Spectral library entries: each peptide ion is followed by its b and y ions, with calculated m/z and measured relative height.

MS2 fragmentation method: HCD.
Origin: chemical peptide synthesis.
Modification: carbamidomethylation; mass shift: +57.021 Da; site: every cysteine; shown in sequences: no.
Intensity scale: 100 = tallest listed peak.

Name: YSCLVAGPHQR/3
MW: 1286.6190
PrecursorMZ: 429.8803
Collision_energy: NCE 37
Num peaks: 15
175.1190 24 y1
220.6219 7 y3++
251.1026 6 b2
269.1483 11 y4++
297.6590 13 y5++
303.1775 14 y2
333.1775 16 y6++
382.7117 7 y7++
411.1333 2 b3
440.2365 13 y3
537.2892 20 y4
594.3107 55 y5
665.3478 100 y6
764.4162 49 y7
877.5002 17 y8

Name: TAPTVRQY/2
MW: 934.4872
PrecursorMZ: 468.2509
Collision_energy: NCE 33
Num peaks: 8
173.0921 22 b2
182.0812 16 y1
382.2085 96 y6++
466.2408 12 y3
565.3093 47 y4
666.3569 100 y5
763.4097 99 y6
834.4468 3 y7

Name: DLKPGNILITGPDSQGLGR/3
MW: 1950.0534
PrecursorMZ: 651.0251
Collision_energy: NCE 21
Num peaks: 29
175.1190 9 y1
229.1183 9 b2
232.1404 6 y2
357.2133 6 b3
369.7109 18 b7++
402.2459 15 y4
415.2118 48 y8++
426.2529 48 b8++
443.7225 45 y9++
482.7949 39 b9++
494.2463 82 y10++
533.3188 33 b10++
550.7884 27 y11++
561.8295 12 b11++
607.3304 9 y12++
617.3365 9 y6
625.3304 12 b6
667.8694 6 b13++
732.3635 6 y7
738.4145 52 b7
775.4147 9 b15++
829.4163 100 y8
851.4985 58 b8
886.4377 73 y9
964.5826 30 b9
987.4854 94 y10
1065.6302 18 b10
1100.5695 33 y11
1122.6517 9 b11

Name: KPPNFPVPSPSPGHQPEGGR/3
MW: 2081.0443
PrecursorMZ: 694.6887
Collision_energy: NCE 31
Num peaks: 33
175.1190 11 y1
226.1550 16 b2
289.1619 19 y3
341.1896 11 b6++
390.6910 16 y7++
419.2017 5 y8++
437.2507 3 b4
467.7281 72 y9++
511.2441 7 y10++
515.2573 100 y5
559.7705 27 y11++
584.3191 18 b5
603.2865 4 y12++
643.3158 39 y6
651.8129 43 y13++
701.3471 3 y14++
720.3751 14 b14++
749.8735 16 y15++
780.4403 31 b7
784.4044 8 b15++
823.4077 5 y16++
837.3962 18 y8
880.4291 4 y17++
928.9556 19 y18++
934.4490 45 y9
964.5251 19 b9
977.4819 3 y19++
1021.4810 15 y10
1118.5337 23 y11
1148.6099 15 b11
1205.5658 8 y12
1302.6185 28 y13
1498.7397 3 y15

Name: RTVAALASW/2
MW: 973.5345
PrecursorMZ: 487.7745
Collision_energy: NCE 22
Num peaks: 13
205.0972 67 y1
292.1292 82 y2
306.6950 4 b6++
342.2136 14 b7++
357.2245 1 b3
363.1663 9 y3
385.7296 7 b8++
428.2616 3 b4
476.2504 4 y4
499.2987 13 b5
612.3828 36 b6
683.4199 100 b7
770.4519 92 b8

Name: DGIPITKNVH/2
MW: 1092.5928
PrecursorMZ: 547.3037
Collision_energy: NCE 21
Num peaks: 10
156.0768 9 y1
286.1397 11 b3
404.7374 100 y7++
461.2794 2 y8++
489.7902 9 y9++
497.2831 1 y4
598.3307 3 y5
711.4148 2 y6
808.4676 34 y7
938.5306 5 b9

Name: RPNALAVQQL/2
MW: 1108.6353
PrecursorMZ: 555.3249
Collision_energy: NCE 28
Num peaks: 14
132.1019 16 y1
254.1611 4 b2
260.1605 24 y2
312.1848 12 b6++
361.7190 18 b7++
388.2191 4 y3
425.7483 13 b8++
439.2412 4 b4
489.7776 10 b9++
552.3253 18 b5
623.3624 71 b6
722.4308 100 b7
850.4894 98 b8
978.5479 13 b9

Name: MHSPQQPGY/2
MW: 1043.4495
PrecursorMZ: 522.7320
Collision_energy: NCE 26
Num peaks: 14
182.0812 8 y1
239.1026 4 y2
269.1067 5 b2
336.1554 100 y3
355.1580 5 b6++
356.1387 6 b3
403.6843 3 b7++
432.1951 8 b8++
464.2140 4 y4
581.2501 9 b5
689.3253 2 y6
709.3086 81 b6
776.3574 2 y7
863.3829 7 b8

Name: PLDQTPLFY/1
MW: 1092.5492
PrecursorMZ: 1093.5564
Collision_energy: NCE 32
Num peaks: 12
182.0812 4 y1
211.1441 90 b2
326.1711 100 b3
329.1496 58 y2
442.2336 3 y3
454.2296 70 b4
539.2864 54 y4
555.2773 59 b5
640.3341 11 y5
652.3301 13 b6
765.4141 9 b7
912.4825 4 b8

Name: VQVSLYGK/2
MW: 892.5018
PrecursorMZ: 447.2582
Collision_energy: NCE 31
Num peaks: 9
147.1128 8 y1
204.1343 26 y2
228.1343 58 b2
327.2027 3 b3
367.1976 41 y3
480.2816 12 y4
567.3137 42 y5
666.3821 100 y6
794.4407 18 y7